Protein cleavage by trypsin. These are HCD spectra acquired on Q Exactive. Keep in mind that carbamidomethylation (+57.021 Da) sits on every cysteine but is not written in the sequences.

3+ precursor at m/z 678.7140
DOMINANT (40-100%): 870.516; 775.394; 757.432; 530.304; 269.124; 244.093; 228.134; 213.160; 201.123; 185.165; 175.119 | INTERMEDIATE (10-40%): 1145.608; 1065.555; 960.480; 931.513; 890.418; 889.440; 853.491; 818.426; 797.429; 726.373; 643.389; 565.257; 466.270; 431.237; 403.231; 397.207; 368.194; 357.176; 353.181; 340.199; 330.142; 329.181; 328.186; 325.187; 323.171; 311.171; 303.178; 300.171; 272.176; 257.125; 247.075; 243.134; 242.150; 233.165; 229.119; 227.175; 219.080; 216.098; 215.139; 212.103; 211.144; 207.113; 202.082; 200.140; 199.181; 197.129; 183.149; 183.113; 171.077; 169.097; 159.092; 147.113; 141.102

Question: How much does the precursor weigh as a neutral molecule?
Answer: 2033.120 Da, which is the difference m/z − 1.00728 multiplied by 3.

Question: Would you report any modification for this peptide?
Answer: None to report.

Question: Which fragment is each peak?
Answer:
175.119 → y1
303.178 → y3
431.237 → y4
530.304 → y5
643.389 → y6
757.432 → y7
870.516 → y8
300.171 → b2
797.429 → b7
1065.555 → b10
853.491 → y8-NH3
272.176 → a2
242.150 → AGL internal
257.125 → QAG internal
269.124 → PNG internal
325.187 → LPN internal
368.194 → PNGV internal
159.092 → imm. W

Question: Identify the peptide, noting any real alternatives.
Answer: LWQQAGLPNGVINLVQGAR (99%)

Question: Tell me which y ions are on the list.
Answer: y1, y3, y4, y5, y6, y7 and y8.

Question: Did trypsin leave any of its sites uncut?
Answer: Missed sites: 0.

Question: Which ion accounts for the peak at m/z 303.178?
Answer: Ion y3 is the peak at m/z 303.178: the last 3 residues (GAR), charge 1+.